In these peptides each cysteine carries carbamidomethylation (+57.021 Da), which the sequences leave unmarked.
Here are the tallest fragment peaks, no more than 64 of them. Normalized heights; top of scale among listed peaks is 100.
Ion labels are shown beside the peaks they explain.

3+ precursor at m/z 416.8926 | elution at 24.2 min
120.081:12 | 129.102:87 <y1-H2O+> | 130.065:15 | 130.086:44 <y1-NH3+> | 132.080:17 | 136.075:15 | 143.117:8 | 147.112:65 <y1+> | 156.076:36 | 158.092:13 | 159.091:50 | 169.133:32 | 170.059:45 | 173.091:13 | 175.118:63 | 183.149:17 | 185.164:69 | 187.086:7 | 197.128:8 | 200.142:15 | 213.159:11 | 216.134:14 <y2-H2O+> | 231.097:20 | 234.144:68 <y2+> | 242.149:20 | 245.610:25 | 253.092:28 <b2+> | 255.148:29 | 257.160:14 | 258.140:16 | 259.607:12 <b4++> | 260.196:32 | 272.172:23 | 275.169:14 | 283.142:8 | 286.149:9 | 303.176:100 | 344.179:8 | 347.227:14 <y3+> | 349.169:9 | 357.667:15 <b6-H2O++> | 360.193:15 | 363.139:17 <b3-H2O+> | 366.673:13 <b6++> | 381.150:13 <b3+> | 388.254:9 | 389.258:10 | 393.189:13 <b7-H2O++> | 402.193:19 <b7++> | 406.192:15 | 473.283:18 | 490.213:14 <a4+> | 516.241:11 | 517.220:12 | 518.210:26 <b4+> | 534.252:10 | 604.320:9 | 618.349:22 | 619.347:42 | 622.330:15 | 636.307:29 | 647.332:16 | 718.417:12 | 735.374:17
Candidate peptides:
  HDQHITAVLSK, 99%
Mods: none
Molecular formula: C54H89N17O17
Calculated mass: 1247.6622 Da
Explained intensity: 31%
Bonds covered: 8 of 10
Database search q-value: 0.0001
Protein match: RNA polymerase II-associated protein 1 (Rpap1, Q80TE0)
Neutral mass: 1247.656 Da

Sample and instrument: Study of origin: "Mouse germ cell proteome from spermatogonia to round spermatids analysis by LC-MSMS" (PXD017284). Taxon: Mus musculus. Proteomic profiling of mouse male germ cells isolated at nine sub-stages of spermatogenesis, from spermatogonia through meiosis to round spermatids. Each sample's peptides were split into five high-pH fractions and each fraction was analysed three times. Experimental condition: material: male germ cells; fraction: fraction 2. Enzyme used for proteolysis: trypsin. Instrument = Q Exactive HF; fragmentation = HCD.